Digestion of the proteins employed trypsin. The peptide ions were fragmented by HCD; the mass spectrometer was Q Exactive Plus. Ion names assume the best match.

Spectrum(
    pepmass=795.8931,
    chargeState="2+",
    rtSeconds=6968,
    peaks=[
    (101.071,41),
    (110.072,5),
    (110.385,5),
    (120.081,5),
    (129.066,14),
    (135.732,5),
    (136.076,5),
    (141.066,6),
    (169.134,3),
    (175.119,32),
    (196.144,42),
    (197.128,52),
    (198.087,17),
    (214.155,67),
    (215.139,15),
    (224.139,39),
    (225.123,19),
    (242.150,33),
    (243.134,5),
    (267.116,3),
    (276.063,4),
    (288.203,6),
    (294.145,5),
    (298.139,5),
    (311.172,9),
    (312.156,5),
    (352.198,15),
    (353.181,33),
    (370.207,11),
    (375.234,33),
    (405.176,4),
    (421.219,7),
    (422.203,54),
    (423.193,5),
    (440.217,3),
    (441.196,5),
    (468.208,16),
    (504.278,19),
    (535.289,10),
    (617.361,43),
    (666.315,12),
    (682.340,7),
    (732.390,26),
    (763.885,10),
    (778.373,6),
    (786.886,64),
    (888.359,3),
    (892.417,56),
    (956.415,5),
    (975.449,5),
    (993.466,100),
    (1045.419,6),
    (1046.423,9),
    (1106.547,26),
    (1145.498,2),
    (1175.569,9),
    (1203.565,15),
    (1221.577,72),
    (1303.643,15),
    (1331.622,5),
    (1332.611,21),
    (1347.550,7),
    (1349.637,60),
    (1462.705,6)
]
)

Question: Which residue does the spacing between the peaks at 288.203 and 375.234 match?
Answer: The residue matching the gap of 87.031 is serine (S), residue mass 87.032.

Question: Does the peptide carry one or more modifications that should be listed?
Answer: Yes. Mods: formylation on S4 and carbamidomethylation on C7.

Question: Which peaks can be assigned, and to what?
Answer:
mz,ion
101.071,a1+
175.119,y1+
197.128,int LT-H2O
214.155,a2+
215.139,int LT
224.139,b2-H2O+
225.123,b2-NH3+
242.150,b2+
243.134,int LE
276.063,int C(cam)D
288.203,y2+
352.198,b3-H2O+
353.181,b3-NH3+
370.207,b3+
375.234,y3+
468.208,b4-NH3+
504.278,y4+
617.361,y5+
666.315,y11-H2O++
682.340,b6-NH3+
732.390,y6+
786.886,precursor-H2O++
892.417,y7+
956.415,b8-H2O+
975.449,y8-H2O+
993.466,y8+
1106.547,y9+
1203.565,y10-H2O+
1221.577,y10+
1331.622,y11-H2O+
1332.611,y11-NH3+
1349.637,y11+

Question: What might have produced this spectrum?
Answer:
  QLQS(fo)LTC(cam)DLESLR, probability 0.90